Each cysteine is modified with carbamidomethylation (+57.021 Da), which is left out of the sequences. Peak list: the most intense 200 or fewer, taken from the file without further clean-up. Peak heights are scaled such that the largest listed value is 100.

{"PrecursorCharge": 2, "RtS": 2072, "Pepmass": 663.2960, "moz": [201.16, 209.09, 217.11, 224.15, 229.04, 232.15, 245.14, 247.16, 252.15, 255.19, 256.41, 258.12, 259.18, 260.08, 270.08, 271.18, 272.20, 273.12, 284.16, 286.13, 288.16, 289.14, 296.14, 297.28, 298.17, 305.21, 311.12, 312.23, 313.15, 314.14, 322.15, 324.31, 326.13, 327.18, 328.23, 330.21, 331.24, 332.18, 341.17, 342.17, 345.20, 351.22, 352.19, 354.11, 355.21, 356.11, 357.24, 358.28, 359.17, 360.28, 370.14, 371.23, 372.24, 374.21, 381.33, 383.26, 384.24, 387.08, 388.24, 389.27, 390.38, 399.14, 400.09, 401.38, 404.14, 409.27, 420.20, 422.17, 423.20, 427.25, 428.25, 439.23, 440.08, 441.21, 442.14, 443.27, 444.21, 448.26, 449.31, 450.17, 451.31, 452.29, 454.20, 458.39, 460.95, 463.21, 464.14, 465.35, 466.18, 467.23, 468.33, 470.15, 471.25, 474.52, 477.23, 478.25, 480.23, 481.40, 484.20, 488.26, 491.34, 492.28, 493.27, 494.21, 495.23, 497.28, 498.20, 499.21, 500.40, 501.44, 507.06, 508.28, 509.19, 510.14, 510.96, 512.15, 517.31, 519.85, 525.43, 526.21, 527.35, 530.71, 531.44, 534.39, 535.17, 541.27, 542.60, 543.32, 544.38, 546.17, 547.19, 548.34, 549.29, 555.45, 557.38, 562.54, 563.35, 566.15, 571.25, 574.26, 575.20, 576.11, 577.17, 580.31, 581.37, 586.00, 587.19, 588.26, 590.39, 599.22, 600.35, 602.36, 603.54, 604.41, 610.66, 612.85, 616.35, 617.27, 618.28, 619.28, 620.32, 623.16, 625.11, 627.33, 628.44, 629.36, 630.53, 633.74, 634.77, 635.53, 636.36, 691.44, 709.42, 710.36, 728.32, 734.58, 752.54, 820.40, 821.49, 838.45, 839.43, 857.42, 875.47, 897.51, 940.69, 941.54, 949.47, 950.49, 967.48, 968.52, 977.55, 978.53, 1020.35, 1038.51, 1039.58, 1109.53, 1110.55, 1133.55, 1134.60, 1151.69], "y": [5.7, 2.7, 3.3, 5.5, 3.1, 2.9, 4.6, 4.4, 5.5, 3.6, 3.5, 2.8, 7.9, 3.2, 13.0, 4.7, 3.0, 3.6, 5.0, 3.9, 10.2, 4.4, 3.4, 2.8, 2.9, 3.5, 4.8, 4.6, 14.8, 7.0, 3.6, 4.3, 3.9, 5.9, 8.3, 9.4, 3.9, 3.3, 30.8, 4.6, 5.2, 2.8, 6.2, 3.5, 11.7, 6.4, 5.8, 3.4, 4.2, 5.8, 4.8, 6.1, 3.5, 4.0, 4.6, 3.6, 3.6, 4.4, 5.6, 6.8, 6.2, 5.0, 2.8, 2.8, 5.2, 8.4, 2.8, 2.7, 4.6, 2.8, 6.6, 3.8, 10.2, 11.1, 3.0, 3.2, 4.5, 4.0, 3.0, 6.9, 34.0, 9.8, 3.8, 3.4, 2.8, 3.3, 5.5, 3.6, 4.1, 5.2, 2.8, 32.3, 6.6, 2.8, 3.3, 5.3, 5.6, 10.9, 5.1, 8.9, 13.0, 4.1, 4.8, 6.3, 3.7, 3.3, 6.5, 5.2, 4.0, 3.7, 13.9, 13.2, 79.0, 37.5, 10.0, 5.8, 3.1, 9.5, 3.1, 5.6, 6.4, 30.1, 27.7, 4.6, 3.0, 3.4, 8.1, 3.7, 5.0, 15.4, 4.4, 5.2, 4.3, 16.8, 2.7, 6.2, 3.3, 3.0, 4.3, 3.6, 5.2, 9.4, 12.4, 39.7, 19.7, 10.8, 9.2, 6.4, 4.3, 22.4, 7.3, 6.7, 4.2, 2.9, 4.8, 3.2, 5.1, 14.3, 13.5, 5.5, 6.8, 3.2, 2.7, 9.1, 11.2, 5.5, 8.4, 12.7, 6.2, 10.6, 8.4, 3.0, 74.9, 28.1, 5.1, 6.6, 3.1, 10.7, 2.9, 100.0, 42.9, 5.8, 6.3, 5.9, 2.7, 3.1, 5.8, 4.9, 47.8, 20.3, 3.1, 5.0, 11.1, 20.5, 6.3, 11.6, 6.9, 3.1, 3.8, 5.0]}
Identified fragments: 451.31 y3 +YLR; 580.31 y4 +E; 709.42 y5 +E; 355.21 y5(2+); 838.45 y6 +E; 967.48 y7 +E; 1038.51 y8 +A; 519.85 y8(2+); 1109.53 y9 +A; 555.45 y9(2+); 217.11 b2 +ES; 359.17 b4 +AA; 488.26 b5 +E; 617.27 b6 +E; 820.40 y6-18; 949.47 y7-18; 270.08 b3-18; 341.17 b4-18; 470.15 b5-18; 728.32 b7-18; 1133.55 b10-18; 288.16 b3 or y2; 599.22 b6-18 or y10(2+); 452.29 y3 isotope; 471.25 b5-18 isotope; 581.37 y4 isotope; 710.36 y5 isotope; 839.43 y6 isotope; 968.52 y7 isotope; 1039.58 y8 isotope; 1110.55 y9 isotope
Proposed sequence: ESAAEEEEYLR
Confidence: 99%
Competing matches: n/a
PTMs: none; Error: -0.6 ppm; Share of listed intensity explained: 39%; Bonds covered: 7 of 10; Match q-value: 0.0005; Protein: Bms1-type G domain-containing protein (TCDM_07080, V5DBA6); Protein positions: 1191-1201; Species: Trypanosoma cruzi; Observed mass: 1324.577 Da; Order not shown by the fragments: E1-S2, Y9-R11

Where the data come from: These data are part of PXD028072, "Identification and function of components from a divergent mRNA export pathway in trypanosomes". Species: Trypanosoma cruzi Dm28c. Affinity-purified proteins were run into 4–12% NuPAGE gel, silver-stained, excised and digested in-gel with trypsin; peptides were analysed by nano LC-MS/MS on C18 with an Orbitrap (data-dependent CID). Digestion was done with trypsin. Spectra from LTQ Orbitrap XL ETD. Low-resolution MS/MS; allow 0.5 m/z on fragment masses.